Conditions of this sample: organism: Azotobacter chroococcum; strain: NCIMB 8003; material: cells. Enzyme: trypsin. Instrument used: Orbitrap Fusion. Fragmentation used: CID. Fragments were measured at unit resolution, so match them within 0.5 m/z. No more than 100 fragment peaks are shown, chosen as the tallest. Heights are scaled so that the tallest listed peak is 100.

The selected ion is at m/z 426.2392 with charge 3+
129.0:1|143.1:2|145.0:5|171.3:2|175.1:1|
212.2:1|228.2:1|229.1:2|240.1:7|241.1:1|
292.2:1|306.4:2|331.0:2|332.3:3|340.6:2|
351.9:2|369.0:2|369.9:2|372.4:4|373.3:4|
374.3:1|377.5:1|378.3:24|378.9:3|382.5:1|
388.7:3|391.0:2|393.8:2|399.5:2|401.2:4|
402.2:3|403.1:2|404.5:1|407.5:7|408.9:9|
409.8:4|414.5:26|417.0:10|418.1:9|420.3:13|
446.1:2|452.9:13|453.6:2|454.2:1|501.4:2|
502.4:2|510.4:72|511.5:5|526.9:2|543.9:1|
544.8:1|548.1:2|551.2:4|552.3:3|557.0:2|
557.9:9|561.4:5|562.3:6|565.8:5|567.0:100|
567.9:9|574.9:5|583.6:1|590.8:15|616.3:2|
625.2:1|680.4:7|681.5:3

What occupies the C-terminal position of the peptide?
Lysine, K.

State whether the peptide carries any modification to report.
No reportable modification.

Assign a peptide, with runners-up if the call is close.
GSLDTTGVKDRK
ID confidence: 0.99

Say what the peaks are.
145.0	b2
240.1	b3-H2O
351.9	y6²⁺
378.3	y10³⁺
420.3	p-H2O³⁺
452.9	y8²⁺
510.4	y9²⁺
557.9	y10-H2O²⁺
565.8	b11²⁺
567.0	y10²⁺